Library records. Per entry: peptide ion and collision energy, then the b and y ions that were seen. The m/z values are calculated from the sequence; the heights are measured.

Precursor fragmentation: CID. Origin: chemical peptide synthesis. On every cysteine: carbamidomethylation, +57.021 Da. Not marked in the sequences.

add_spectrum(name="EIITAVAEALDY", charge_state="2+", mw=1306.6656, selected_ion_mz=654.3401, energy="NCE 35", mz=[243.134, 297.108, 356.218, 410.192, 457.266, 481.229, 528.303, 610.272, 627.371, 681.309, 698.408, 780.377, 827.451, 851.415, 898.488, 952.462, 1011.572, 1065.546, 1126.599], intensity=[2, 16, 3, 5, 2, 22, 10, 19, 99, 100, 16, 13, 29, 4, 10, 11, 26, 2, 27], assignment=["b2", "y2", "b3", "y3", "b4", "y4", "b5", "y5", "b6", "y6", "b7", "y7", "b8", "y8", "b9", "y9", "b10", "y10", "b11"])

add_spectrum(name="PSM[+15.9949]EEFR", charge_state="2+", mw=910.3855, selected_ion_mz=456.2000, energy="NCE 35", mz=[175.119, 185.092, 290.640, 322.187, 332.127, 364.158, 407.674, 451.230, 461.170, 580.273, 590.213, 727.308, 737.281, 814.340], intensity=[7, 19, 1, 100, 10, 10, 12, 12, 1, 32, 45, 58, 4, 58], assignment=["y1", "b2", "y4^2", "y2", "b3", "y5^2", "y6^2", "y3", "b4", "y4", "b5", "y5", "b6", "y6"])

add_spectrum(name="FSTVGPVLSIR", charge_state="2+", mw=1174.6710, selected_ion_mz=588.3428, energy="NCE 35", mz=[175.119, 235.108, 288.203, 294.197, 336.155, 342.724, 371.235, 375.235, 420.769, 435.224, 471.293, 488.319, 492.245, 514.809, 589.298, 684.440, 688.366, 741.462, 801.451, 840.530, 888.483, 941.578, 1001.567, 1028.610], intensity=[2, 3, 4, 1, 3, 3, 6, 9, 2, 11, 19, 7, 10, 4, 1, 48, 3, 100, 3, 25, 2, 11, 5, 2], assignment=["y1", "b2", "y2", "y5^2", "b3", "y6^2", "y7^2", "y3", "y8^2", "b4", "y9^2", "y4", "b5", "y10^2", "b6", "y6", "b7", "y7", "b8", "y8", "b9", "y9", "b10", "y10"])

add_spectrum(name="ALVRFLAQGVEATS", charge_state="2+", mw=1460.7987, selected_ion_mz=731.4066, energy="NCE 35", mz=[207.098, 278.135, 284.197, 386.247, 407.177, 440.298, 450.277, 478.787, 506.246, 528.322, 563.267, 587.366, 592.843, 628.362, 639.346, 678.885, 691.326, 695.888, 700.450, 762.363, 771.488, 875.447, 899.546, 956.568, 1022.515, 1055.636, 1178.616, 1184.679, 1255.716, 1277.685], intensity=[1, 1, 2, 1, 7, 3, 1, 2, 1, 11, 4, 1, 26, 48, 1, 100, 8, 1, 15, 7, 12, 1, 15, 3, 2, 36, 1, 10, 8, 1], assignment=["y2", "y3", "b3", "b7^2", "y4", "b4", "b8^2", "b9^2", "y5", "b10^2", "y6", "b5", "b11^2", "b12^2", "y12^2", "b13^2", "y7", "y13^2", "b6", "y8", "b7", "y9", "b8", "b9", "y10", "b10", "y11", "b11", "b12", "y12"])

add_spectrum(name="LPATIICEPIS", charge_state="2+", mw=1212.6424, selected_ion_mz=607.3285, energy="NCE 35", mz=[211.144, 219.134, 282.181, 316.187, 383.229, 445.229, 496.313, 609.397, 718.344, 769.428, 831.428, 898.470, 932.476, 995.523, 1003.513, 1100.566, 1108.607], intensity=[7, 1, 2, 37, 4, 12, 46, 1, 37, 19, 2, 100, 4, 16, 1, 1, 23], assignment=["b2", "y2", "b3", "y3", "b4", "y4", "b5", "b6", "y6", "b7", "y7", "b8", "y8", "b9", "y9", "y10", "b10"])

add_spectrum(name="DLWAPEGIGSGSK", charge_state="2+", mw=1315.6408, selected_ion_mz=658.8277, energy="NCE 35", mz=[229.118, 234.145, 291.166, 303.166, 378.198, 415.198, 416.214, 435.220, 451.733, 486.235, 544.772, 548.304, 583.287, 605.325, 712.330, 734.368, 769.352, 831.421, 882.436, 902.458, 939.457, 1026.489, 1083.510, 1088.537, 1170.543], intensity=[3, 1, 1, 1, 1, 12, 8, 7, 1, 41, 36, 2, 2, 4, 2, 1, 1, 100, 5, 34, 1, 1, 1, 8, 2], assignment=["b2", "y2", "y3", "y7^2", "y4", "b3", "y9^2", "y5", "y10^2", "b4", "y11^2", "y6", "b5", "y7", "b6", "y8", "b7", "y9", "b8", "y10", "b9", "b10", "b11", "y11", "b12"])